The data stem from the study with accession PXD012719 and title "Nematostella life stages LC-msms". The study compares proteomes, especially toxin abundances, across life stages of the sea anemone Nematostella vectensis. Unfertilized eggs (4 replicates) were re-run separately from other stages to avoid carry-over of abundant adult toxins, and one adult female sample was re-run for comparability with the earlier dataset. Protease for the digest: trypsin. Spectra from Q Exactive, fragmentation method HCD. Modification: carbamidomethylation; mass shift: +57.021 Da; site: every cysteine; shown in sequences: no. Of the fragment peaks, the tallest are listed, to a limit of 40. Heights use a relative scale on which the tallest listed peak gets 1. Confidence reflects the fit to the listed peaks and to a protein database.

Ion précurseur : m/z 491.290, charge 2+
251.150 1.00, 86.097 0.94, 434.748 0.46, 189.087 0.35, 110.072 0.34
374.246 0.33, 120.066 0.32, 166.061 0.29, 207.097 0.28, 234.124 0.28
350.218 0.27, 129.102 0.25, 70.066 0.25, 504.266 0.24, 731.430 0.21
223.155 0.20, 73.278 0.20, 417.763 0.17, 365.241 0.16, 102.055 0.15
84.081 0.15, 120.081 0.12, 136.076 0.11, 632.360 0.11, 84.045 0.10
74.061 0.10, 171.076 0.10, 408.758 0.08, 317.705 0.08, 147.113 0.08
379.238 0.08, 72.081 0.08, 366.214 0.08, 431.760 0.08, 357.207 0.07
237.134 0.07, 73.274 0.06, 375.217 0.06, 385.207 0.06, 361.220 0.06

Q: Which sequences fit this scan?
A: LHVKPSIST (confidence 99%)

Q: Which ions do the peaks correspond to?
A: 70.07 [Imm-P]; 72.08 [Imm-V]; 74.06 [Imm-T]; 84.08 [Imm-K-NH3]; 86.10 [Imm-L/I]; 102.06 [y1-H2O]; 110.07 [Imm-H]; 120.07 [y1]; 189.09 [y2-H2O]; 207.10 [y2]; 223.16 [a2]; 237.13 [internal HV]; 251.15 [b2]; 350.22 [b3]; 379.24 [b7-H2O++]; 385.21 [internal PSIS]; 431.76 [b8++]; 434.75 [y8++]; 504.27 [y5]; 632.36 [y6]; 731.43 [y7]

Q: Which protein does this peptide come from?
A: Vitellogenin (NEMVEDRAFT_v1g205229, A7S177), residues 956 to 964.

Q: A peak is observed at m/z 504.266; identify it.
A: That peak, m/z 504.266, is y5: the last 5 residues (PSIST), charge 1+.

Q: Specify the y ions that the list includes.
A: y1, y2, y5, y6, y7 and y8.

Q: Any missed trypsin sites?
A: Missed cleavages: none.